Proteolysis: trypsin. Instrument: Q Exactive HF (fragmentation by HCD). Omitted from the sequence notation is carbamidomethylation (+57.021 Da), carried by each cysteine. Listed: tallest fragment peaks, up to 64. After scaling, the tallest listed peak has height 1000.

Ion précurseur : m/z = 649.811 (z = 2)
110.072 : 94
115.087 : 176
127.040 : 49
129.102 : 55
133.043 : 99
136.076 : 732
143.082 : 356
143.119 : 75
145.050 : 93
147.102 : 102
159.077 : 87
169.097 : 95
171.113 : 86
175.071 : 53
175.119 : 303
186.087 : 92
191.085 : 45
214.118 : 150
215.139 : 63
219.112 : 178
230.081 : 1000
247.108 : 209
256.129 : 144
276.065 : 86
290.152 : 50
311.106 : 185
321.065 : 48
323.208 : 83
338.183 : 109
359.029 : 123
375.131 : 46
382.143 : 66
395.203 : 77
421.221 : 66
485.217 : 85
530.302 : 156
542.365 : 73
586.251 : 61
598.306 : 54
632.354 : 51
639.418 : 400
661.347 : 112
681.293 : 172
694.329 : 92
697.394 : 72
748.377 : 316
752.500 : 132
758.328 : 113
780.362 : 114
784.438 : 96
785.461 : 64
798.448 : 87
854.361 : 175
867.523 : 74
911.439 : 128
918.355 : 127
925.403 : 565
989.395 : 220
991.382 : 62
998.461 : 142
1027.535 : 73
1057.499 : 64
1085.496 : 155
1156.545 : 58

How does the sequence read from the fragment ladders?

Since the precursor at m/z 649.811 has charge 2+, its neutral mass is 1297.607 Da.

The y series goes from the C-terminus, and its starting value is water plus a proton (19.018):
y1 175.119: +156.101 = R
y ion 530.302: +355.183 = a stretch of undetermined residues
y ion 661.347: +131.045 = M
y ion 748.377: +87.030 = S
y ion 911.439: +163.062 = Y
y ion 998.461: +87.022 = S
y ion 1085.496: +87.035 = S
y ion 1156.545: +71.049 = A
Subtract the last y ion from the whole peptide (MH+): 142.07 = a mass that would fit A + A

For the b series, read from the N-terminus and start from a proton (1.007):
b2 143.082: +142.075 = a mass that would fit A + A
b3 214.118: +71.036 = A

These steps get as far as [142.075]ASSYSM[355.183]R, leaving the gaps open.

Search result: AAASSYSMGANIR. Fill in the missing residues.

The gap of 142.075 is AA, calculated 142.074.
The gap of 355.183 is GANI, calculated 355.186.
Whole peptide: calculated 1297.608 Da, measured 1297.607.

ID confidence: 99%
Annotation: 115.087: a2, 136.076: imm Y, 143.082: b2, 175.119: y1, 214.118: b3, 382.143: YSM internal, 530.302: y5, 661.347: y6, 748.377: y7, 911.439: y8, 998.461: y9, 1085.496: y10, 1156.545: y11